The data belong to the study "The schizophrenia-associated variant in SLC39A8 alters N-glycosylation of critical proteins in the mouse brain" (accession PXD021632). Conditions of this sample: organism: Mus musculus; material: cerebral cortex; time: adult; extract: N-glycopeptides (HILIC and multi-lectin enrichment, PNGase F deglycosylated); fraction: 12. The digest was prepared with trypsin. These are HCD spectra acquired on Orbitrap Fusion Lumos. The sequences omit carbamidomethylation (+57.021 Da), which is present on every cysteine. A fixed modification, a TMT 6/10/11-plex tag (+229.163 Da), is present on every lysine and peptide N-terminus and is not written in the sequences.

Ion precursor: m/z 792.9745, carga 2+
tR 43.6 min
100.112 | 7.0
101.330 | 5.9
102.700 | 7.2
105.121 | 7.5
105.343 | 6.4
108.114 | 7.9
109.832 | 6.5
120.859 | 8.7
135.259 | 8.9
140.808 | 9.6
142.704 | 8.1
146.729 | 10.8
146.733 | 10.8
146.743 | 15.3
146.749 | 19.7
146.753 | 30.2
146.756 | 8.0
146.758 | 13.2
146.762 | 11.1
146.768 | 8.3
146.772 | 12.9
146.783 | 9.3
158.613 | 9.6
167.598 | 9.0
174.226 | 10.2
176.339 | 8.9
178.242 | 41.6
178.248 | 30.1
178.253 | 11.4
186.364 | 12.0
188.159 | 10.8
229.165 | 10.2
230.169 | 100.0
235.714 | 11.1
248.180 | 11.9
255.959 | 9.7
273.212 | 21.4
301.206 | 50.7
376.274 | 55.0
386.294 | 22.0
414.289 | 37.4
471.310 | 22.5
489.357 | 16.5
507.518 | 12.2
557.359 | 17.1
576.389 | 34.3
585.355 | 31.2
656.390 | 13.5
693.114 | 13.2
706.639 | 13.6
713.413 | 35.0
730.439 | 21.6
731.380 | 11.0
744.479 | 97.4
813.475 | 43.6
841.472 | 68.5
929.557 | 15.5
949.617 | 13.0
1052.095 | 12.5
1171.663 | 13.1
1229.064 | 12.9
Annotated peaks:
230.169 whole tag
273.212 a1+
301.206 b1+
376.274 y1+
386.294 a2+
414.289 b2+
471.310 b3+
489.357 y2+
557.359 a4+
576.389 y3+
585.355 b4+
656.390 b5+
713.413 b6+
744.479 y5+
813.475 a7+
841.472 b7+
929.557 y7+
1171.663 y10+
Hits:
#1 AIGNAGQPASIK, probability 99%
Modified residues: only the fixed ones; Chemical formula: C64[13C]8H123N17[15N]2O20; Precursor mass error: -3.6 ppm; Intensity explained: 57%; Backbone bonds with an ion: 10 of 11; Precursor neutral mass: 1583.934 Da; Order not fixed by the main ion series: P8-A9